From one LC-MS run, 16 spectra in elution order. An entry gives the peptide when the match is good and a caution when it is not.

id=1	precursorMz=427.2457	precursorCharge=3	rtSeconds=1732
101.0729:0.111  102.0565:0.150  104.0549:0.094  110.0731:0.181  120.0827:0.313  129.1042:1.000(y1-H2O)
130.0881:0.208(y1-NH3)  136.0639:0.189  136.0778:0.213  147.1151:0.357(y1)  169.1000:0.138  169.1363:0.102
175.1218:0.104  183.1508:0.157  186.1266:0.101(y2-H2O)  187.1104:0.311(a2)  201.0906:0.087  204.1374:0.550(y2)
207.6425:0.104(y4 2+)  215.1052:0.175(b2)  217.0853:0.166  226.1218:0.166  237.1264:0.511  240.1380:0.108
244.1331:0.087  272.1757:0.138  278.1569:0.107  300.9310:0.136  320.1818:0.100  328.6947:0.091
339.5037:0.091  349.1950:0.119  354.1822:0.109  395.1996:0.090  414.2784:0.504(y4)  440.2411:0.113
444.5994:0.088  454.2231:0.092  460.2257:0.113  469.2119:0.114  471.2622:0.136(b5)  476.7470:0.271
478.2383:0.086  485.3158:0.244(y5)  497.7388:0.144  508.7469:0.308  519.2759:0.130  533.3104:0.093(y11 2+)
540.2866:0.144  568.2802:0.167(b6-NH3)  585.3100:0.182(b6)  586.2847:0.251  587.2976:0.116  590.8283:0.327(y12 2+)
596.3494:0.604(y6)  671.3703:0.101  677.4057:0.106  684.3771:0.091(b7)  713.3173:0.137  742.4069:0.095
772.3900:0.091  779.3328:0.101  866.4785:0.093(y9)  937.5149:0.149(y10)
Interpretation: VDKAGNVQ(-nh3)APIGK [likely]

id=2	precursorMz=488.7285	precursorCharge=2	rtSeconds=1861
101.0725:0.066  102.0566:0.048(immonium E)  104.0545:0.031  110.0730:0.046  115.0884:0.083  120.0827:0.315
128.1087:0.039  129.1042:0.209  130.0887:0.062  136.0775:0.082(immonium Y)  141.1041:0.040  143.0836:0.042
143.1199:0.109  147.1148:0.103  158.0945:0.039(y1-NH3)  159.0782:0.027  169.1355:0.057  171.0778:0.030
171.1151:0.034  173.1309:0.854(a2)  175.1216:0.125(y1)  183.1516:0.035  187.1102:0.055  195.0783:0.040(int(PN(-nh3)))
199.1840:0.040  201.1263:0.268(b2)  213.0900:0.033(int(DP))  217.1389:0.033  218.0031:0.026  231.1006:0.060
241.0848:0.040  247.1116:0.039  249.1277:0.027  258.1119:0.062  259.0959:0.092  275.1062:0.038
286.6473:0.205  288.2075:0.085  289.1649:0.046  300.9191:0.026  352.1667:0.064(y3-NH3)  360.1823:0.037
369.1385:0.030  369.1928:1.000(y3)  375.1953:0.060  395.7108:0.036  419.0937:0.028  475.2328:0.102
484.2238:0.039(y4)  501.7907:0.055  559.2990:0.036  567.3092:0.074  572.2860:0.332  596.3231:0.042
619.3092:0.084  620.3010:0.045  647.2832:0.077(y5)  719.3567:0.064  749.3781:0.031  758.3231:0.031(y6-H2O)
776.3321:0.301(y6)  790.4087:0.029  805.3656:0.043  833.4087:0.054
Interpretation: TVEYDPN(-nh3)R [likely]

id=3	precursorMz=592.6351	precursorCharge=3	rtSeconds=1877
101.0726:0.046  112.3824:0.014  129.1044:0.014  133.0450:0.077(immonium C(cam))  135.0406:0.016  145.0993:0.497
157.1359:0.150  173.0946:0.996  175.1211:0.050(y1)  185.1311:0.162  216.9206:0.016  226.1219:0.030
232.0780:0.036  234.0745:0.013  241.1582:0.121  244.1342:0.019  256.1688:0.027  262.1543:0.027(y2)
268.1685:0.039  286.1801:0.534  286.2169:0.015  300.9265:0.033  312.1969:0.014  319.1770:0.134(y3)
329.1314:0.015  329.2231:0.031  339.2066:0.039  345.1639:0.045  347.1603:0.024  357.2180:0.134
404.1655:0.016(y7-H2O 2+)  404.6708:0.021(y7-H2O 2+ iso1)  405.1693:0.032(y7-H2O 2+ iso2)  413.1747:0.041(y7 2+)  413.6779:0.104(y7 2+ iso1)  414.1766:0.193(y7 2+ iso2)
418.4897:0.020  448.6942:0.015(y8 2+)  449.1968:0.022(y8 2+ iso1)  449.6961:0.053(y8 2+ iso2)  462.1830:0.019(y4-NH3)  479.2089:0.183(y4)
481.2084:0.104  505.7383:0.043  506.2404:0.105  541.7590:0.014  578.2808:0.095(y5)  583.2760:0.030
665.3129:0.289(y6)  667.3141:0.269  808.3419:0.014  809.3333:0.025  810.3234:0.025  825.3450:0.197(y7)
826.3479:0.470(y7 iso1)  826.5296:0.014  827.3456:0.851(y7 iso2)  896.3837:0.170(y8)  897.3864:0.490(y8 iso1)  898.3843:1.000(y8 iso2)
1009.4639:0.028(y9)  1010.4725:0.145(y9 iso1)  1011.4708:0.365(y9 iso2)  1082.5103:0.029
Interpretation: M(ox)TSKKTALAC(cam)SVC(cam)GSR as its M+3 isotope [probable]

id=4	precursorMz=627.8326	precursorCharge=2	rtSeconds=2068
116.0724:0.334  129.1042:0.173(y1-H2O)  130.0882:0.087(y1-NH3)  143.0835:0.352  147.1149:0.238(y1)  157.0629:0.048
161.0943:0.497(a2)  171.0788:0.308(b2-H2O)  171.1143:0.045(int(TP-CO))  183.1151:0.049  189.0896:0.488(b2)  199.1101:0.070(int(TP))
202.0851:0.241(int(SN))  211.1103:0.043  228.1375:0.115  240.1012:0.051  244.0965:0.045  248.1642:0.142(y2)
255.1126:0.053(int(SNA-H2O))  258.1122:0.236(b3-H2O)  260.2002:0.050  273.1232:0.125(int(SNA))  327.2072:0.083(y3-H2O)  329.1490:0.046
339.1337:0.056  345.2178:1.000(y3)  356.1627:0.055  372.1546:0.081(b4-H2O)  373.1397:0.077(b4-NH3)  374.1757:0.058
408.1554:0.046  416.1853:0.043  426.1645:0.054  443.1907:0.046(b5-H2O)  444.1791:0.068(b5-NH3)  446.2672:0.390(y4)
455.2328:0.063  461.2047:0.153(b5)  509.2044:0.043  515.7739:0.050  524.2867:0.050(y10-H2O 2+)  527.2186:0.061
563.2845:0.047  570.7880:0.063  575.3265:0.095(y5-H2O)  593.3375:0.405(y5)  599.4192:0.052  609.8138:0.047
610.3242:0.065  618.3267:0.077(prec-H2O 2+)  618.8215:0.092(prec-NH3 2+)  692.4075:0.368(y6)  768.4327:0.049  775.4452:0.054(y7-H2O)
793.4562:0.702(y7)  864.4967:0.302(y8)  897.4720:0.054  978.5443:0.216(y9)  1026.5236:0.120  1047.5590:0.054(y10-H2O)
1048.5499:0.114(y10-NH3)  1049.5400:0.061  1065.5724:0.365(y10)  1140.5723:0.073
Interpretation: STSNATVFTPTK as its M+1 isotope [confident]

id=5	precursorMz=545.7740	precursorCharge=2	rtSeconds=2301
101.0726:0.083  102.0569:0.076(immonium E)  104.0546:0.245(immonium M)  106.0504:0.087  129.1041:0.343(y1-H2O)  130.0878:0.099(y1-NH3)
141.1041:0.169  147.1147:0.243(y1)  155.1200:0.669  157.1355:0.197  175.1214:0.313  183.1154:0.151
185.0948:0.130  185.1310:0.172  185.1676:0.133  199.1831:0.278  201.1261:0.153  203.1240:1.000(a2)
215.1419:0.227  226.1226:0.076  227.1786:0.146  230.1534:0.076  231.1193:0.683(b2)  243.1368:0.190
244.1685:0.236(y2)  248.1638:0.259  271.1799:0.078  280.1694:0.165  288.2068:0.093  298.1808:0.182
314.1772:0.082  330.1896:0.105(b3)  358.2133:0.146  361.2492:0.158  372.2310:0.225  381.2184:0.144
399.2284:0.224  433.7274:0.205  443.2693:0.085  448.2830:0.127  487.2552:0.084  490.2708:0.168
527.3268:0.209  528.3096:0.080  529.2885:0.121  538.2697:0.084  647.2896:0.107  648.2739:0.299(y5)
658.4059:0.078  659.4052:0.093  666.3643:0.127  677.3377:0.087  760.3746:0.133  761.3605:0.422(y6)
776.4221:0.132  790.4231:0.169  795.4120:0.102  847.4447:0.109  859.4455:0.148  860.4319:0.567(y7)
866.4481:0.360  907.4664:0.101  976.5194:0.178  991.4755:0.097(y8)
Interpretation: VMVIC(cam)EN(deam)PK [unlikely]

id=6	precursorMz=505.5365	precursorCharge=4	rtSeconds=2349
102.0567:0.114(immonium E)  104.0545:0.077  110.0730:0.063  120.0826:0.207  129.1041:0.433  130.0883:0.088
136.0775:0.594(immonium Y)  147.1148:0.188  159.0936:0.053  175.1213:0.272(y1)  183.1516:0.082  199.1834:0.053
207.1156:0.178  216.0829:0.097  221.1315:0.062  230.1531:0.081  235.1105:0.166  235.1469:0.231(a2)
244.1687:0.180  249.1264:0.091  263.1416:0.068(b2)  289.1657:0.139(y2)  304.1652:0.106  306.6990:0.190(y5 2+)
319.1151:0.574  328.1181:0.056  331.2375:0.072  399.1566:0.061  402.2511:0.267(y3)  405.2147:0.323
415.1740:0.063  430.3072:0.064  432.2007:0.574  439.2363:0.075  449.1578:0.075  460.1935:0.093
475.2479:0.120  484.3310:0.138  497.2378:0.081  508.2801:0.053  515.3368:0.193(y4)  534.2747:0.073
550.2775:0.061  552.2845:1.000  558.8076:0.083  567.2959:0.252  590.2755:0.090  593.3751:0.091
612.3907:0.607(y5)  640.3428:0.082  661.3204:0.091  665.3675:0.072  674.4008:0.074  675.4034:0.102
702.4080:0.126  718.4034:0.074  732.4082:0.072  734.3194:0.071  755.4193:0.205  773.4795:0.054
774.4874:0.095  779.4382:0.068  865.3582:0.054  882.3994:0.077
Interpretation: VYTKLEDSKENVPLINR as its M+1 isotope [probable]

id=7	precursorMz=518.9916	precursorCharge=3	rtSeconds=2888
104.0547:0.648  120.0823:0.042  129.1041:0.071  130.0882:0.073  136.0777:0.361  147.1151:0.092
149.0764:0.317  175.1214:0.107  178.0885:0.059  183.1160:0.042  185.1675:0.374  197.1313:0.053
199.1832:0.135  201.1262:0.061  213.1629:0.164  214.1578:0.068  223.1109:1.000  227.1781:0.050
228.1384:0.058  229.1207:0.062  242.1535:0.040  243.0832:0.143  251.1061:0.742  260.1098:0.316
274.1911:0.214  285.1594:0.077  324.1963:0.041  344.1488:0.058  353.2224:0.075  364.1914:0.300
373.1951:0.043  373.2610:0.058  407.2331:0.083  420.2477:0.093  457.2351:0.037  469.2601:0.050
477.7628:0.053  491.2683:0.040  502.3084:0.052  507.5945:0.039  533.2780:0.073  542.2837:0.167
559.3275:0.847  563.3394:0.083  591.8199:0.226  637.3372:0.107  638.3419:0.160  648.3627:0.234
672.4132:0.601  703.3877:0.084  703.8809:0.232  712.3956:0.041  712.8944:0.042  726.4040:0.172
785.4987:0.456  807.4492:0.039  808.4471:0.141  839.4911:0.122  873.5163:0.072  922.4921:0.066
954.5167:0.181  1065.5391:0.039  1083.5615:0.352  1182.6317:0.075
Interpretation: no reliable match

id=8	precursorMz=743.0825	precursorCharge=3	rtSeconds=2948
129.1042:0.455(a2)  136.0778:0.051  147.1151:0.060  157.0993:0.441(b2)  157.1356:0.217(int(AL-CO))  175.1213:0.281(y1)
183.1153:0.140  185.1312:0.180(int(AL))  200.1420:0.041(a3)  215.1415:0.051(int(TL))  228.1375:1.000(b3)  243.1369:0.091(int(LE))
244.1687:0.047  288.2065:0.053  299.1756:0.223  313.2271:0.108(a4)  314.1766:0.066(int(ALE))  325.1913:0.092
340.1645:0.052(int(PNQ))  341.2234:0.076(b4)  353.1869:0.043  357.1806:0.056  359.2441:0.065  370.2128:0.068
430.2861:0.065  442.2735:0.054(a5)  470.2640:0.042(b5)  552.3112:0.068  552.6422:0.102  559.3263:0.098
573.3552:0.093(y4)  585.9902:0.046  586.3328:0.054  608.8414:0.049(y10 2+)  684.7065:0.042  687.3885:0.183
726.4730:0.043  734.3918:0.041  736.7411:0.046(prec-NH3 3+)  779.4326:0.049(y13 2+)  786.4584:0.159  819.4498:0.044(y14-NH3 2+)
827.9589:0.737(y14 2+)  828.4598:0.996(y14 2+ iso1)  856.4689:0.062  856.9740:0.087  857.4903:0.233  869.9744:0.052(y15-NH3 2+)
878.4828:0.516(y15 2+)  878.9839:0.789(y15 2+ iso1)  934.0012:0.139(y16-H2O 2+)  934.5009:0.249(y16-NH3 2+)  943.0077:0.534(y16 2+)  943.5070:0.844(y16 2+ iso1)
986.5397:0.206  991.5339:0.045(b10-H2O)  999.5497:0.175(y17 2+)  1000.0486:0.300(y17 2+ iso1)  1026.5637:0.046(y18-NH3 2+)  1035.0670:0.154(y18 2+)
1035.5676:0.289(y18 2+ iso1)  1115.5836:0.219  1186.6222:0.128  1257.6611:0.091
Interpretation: GVALETPNQVVTLTNDRIER as its M+2 isotope [probable]

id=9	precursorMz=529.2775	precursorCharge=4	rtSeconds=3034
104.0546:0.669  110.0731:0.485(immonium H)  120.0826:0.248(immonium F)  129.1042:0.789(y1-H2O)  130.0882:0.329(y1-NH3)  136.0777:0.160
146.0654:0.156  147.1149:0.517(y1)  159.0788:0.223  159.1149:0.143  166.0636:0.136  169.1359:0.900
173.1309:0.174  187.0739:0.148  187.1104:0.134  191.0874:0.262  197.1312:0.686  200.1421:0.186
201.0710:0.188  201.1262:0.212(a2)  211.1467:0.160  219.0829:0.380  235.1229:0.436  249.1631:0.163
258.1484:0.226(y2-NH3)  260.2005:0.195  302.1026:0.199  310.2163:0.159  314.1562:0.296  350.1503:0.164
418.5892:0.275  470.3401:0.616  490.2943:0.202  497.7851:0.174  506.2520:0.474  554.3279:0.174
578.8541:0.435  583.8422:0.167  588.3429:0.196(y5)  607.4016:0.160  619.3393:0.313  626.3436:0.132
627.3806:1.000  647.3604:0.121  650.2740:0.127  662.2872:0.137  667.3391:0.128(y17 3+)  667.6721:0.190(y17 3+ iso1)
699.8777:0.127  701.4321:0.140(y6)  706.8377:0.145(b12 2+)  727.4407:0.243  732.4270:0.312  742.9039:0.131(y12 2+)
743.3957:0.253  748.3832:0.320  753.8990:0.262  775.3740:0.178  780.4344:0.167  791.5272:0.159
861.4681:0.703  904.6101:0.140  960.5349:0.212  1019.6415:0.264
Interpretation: IDADVDHERDFVIAELQK as its M+1 isotope [probable]

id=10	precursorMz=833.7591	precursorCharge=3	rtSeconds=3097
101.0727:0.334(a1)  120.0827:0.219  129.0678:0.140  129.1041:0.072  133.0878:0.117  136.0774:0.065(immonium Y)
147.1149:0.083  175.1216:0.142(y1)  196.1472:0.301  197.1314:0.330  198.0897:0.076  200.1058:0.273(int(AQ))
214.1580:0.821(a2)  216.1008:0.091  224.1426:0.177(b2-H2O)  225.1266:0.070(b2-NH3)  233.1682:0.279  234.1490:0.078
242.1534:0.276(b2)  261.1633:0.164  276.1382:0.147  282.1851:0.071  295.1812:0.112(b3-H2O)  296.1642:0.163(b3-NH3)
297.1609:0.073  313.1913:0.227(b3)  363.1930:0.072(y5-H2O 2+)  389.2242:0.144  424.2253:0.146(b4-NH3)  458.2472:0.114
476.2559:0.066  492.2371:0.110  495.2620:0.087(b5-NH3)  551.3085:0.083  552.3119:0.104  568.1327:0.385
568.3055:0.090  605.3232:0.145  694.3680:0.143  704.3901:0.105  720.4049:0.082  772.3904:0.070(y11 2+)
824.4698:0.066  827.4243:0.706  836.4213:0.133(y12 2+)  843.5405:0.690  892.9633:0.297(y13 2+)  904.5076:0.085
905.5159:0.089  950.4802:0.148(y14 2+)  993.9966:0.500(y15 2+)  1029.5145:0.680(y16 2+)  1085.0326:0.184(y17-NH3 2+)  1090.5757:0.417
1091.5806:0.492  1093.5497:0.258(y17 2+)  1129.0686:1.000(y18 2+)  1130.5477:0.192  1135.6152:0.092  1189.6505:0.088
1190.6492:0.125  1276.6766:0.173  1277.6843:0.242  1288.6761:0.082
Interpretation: QIAQASDIQLSREEWYEIYR as its M+1 isotope [probable]

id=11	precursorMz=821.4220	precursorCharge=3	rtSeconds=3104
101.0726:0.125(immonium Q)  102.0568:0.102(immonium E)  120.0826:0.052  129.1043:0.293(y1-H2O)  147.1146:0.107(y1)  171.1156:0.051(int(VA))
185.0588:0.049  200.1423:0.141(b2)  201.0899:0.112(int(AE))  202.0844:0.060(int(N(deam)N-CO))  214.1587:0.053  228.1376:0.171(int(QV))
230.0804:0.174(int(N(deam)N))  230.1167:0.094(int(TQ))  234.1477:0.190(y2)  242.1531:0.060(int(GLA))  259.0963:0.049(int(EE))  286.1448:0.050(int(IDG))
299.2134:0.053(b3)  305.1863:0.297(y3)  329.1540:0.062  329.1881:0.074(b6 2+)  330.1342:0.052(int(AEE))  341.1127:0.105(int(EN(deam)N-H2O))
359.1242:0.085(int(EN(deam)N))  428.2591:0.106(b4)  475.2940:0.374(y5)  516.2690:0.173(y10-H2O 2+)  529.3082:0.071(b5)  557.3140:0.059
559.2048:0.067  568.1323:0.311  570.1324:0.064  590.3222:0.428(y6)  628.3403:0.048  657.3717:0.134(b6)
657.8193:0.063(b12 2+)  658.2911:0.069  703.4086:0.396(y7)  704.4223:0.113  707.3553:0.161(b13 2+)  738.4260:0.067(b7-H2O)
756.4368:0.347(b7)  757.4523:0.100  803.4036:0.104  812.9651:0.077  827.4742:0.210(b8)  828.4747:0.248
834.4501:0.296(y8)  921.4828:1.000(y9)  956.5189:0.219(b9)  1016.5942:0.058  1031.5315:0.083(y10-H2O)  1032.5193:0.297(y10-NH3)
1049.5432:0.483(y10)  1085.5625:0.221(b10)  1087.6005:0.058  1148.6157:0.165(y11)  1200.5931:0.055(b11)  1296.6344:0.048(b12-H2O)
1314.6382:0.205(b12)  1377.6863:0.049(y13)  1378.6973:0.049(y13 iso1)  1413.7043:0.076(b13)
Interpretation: AKVETQVAEEN(deam)NVQSMIDGLASK [probable]

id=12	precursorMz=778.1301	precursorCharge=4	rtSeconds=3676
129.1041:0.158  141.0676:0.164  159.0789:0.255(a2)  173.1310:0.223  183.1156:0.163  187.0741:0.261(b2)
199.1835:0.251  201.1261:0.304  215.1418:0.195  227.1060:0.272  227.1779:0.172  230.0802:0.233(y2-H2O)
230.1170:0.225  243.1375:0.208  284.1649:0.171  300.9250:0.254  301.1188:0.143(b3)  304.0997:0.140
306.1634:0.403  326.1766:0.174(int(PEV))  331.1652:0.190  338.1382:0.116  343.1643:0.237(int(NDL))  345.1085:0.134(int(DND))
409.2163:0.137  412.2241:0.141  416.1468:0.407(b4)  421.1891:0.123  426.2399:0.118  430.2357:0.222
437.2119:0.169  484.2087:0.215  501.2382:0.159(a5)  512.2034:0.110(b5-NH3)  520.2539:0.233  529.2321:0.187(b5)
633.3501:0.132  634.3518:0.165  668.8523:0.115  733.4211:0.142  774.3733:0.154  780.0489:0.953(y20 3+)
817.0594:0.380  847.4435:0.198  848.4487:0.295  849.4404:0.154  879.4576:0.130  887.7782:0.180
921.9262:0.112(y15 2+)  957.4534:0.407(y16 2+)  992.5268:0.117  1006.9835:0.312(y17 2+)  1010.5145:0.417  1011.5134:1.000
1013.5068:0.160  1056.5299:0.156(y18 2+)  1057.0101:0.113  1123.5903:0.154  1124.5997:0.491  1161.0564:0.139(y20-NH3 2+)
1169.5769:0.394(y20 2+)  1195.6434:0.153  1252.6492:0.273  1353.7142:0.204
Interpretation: ADNDLIEPEVVAQDFLKEHDYFSKGDN as its M+1 isotope [probable]

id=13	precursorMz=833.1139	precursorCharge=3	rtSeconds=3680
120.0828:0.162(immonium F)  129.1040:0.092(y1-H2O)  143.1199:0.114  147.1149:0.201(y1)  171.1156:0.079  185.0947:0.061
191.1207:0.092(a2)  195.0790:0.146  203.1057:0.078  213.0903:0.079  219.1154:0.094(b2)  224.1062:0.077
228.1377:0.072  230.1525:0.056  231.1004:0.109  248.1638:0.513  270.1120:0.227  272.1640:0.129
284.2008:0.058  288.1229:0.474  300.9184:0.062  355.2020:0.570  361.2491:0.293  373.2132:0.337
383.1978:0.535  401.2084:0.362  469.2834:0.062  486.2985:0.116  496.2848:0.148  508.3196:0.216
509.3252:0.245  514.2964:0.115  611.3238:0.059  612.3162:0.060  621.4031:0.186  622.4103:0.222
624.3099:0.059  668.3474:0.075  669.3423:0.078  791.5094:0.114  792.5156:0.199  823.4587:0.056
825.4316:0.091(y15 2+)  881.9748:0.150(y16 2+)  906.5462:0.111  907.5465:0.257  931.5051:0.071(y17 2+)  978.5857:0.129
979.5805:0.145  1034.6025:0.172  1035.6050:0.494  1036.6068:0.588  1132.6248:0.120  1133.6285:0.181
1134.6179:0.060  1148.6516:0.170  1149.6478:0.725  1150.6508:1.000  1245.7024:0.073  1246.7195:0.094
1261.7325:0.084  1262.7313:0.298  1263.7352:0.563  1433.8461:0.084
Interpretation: FATSDIVIMAAAVSDYRPIQEAK as its M+1 isotope [possible]

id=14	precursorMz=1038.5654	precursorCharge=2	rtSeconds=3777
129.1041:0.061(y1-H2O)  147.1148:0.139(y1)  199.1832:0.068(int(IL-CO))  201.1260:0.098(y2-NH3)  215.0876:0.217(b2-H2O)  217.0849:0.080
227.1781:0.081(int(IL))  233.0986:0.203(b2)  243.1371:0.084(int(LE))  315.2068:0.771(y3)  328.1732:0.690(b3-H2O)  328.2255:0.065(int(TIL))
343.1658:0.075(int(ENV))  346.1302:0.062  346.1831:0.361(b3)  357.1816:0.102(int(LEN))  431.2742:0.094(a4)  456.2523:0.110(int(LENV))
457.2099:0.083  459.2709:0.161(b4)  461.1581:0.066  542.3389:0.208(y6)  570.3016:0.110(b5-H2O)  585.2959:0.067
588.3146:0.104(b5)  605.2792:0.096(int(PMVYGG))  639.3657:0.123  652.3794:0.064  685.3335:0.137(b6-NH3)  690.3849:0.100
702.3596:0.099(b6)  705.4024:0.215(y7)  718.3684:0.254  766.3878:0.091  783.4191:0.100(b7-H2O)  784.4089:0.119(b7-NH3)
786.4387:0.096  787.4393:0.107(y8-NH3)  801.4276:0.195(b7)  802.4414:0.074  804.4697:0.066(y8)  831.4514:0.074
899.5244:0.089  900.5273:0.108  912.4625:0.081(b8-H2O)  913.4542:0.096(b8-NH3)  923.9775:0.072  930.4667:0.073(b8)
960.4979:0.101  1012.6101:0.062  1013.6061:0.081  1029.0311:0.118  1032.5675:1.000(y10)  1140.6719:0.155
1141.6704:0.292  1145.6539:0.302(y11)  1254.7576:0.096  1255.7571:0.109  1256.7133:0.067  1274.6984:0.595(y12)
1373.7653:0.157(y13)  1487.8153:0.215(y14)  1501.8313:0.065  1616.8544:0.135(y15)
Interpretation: MTILENVELPMVYGGIPAK as its M+1 isotope [confident]

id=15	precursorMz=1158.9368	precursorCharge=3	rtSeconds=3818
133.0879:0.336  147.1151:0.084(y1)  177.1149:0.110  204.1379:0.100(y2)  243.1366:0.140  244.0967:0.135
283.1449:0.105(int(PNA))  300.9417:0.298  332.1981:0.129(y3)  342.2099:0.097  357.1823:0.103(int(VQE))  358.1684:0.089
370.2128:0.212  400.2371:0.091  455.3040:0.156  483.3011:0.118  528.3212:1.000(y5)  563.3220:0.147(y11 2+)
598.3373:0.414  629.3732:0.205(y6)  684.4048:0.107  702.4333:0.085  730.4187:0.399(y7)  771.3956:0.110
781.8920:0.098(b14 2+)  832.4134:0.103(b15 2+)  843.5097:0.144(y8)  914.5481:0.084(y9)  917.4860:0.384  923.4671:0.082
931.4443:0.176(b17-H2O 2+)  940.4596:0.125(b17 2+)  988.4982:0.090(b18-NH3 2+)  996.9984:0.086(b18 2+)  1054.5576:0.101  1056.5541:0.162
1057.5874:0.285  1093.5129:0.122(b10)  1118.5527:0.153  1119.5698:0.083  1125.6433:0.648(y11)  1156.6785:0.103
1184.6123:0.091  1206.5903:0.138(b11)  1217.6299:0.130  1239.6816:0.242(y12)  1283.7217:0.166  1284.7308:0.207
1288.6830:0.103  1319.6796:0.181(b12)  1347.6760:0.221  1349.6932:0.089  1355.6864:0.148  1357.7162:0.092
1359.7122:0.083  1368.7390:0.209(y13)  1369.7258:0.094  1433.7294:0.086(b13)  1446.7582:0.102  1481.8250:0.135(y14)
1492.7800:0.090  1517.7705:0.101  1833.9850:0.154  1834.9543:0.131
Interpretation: GSASYDRVQELLNETSEIIENPNAITTPVQGK as its M+1 isotope [confident]

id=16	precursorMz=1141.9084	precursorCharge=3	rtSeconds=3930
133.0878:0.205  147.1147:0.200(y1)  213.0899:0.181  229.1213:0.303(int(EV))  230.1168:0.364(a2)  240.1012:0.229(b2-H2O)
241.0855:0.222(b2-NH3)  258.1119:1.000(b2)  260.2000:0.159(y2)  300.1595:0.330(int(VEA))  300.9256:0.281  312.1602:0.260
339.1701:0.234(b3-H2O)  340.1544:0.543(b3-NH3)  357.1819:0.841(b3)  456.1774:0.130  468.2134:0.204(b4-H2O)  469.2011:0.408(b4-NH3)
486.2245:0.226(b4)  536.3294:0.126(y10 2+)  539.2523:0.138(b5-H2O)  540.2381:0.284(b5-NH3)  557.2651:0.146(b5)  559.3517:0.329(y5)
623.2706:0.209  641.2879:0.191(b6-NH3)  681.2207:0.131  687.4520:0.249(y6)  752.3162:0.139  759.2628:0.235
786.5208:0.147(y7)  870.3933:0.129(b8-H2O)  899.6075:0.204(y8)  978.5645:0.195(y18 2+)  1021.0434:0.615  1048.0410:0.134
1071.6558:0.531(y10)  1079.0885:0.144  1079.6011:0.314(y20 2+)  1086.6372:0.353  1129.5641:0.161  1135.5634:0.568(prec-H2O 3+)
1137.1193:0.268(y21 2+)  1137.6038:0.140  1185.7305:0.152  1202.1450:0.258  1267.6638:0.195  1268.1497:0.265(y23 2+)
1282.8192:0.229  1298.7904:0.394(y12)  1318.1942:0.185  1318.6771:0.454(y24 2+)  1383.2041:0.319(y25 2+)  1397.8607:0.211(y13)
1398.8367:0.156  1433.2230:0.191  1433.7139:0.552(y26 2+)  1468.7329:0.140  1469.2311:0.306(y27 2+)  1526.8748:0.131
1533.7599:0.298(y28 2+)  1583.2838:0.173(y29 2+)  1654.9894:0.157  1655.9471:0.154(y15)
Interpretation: QEVEATETMMDAMNSVQ(deam)EVNIGDIVKGEILK as its M+1 isotope [possible] / QEVEATETMMDAMN(deam)SVQEVNIGDIVKGEILK as its M+1 isotope [unlikely]

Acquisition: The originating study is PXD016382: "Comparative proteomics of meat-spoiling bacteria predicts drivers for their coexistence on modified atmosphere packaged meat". The sample: material: bacterial cells; medium: meat simulation medium; time: exponential growth phase. For digestion, trypsin was used. The measurements used Q Exactive HF-X as the mass spectrometer and HCD for fragmentation.